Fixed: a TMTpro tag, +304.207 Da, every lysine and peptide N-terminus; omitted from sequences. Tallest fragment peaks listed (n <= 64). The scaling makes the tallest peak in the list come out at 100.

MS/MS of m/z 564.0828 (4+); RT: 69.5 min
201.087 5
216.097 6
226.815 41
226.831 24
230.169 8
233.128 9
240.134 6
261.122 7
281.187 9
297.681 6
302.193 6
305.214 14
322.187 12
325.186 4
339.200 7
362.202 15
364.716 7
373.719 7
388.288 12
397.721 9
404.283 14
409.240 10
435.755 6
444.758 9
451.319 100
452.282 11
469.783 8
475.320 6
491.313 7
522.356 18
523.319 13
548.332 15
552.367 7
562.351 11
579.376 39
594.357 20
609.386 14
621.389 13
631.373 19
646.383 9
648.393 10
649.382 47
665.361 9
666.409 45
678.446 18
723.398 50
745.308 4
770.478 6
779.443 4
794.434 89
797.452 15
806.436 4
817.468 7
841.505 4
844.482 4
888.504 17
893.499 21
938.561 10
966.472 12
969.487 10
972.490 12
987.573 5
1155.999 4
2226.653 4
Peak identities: y1 +K (451.319), y2 +Q (579.376), y3 +V (678.446), y4 +Y (841.505), y5 +P (938.561), y5++ (469.783), b1 +V (404.283), b2 +S (491.313), b3 +G (548.332), b4 +T (649.382), b6 +PA (817.468), b7 +A (888.504), b8 +V (987.573), y2-NH3 (562.351), y13-H2O++ (844.482), b4-H2O (631.373), a4 (621.389), internal PAA (240.134), internal PAAV (339.200), internal PAAVI (452.282), intact tag (305.214)
Best candidate: VSGTPAAVINTPYVQK
Chance of being right: 99%
Close rivals: none
Elemental formula: C90[13C]14H171N21[15N]4O29 | Monoisotopic mass: 2252.3026 Da | Precursor mass error: -0.2 ppm | Share of listed intensity explained: 39% | Backbone bonds with an ion: 12 of 15 | From protein: 2-nitropropane dioxygenase (Bd2156, Q6ML62) | Residues: 231-246 | Residues whose order the peaks leave open: P5-A6, I9-T11

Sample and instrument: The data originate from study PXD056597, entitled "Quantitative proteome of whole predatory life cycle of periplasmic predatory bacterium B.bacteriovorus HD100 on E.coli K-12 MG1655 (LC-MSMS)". The material is from Bdellovibrio bacteriovorus HD100. Recorded for this sample: strain: HD100 and K-12 MG1655; material: cell pellet; genotype: wild type; medium: Ca/HEPES buffer. Proteins were cut into peptides with trypsin. Instrument used: Orbitrap Fusion Lumos.